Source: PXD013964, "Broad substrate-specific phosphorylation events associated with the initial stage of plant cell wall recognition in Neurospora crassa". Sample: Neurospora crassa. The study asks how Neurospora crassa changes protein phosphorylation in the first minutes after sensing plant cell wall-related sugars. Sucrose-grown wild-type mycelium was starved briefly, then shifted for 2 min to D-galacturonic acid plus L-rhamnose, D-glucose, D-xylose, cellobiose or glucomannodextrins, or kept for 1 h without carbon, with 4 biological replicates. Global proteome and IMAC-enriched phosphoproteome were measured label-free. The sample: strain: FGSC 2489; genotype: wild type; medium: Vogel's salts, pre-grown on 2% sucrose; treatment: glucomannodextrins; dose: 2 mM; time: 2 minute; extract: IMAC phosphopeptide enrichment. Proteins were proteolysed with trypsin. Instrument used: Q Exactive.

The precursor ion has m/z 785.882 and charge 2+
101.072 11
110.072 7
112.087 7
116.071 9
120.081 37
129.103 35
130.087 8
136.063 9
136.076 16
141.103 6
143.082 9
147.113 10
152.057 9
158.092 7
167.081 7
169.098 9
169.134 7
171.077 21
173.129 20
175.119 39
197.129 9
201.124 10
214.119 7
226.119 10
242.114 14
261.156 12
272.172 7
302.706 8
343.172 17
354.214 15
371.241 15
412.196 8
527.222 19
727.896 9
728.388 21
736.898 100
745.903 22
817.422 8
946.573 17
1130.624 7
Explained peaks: 175.119 y1 +R, 371.241 y3 +PV, 946.573 y8, 343.172 b3 +RAD, 158.092 y1-NH3, 354.214 y3-NH3, 1130.624 y10-H3PO4, 412.196 b4-H3PO4, 527.222 b5-H3PO4, 736.898 parent-H3PO4++, 169.134 internal VP-CO, 173.129 internal LS-CO, 197.129 internal VP, 201.124 internal LS, 112.087 imm. R-NH3, 136.076 imm. Y
Best hit: RADS[Phospho]DLSLYVPVR
Estimated probability: 0.90
Modifications: phosphorylation on S4
Taxon: Neurospora crassa
Measured neutral mass: 1569.749 Da